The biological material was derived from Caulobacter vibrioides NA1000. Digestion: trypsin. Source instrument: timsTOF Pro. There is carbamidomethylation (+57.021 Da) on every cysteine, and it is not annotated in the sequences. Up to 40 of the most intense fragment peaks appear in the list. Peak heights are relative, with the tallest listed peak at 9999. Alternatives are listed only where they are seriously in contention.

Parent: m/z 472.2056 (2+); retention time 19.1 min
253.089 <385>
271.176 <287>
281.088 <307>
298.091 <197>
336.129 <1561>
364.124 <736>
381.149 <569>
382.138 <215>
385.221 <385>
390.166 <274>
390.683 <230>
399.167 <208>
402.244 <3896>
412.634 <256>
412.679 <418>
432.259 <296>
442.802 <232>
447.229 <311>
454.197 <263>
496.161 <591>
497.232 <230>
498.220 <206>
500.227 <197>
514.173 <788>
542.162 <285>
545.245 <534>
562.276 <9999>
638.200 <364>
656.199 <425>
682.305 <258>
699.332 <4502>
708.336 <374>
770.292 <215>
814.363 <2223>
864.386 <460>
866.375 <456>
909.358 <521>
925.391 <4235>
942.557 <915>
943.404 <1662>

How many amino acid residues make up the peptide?
Residues: 8.

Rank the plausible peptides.
1) EDHCGGIR (99%)

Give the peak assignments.
y4 402.24, y5 562.28, y6 699.33, y7 814.36, b3 382.14, b4 542.16, b6 656.20, y2-NH3 271.18, y4-NH3 385.22, y5-NH3 545.25, y6-NH3 682.31, y7-NH3++ 399.17, b3-H2O 364.12, b6-H2O 638.20, parent 943.40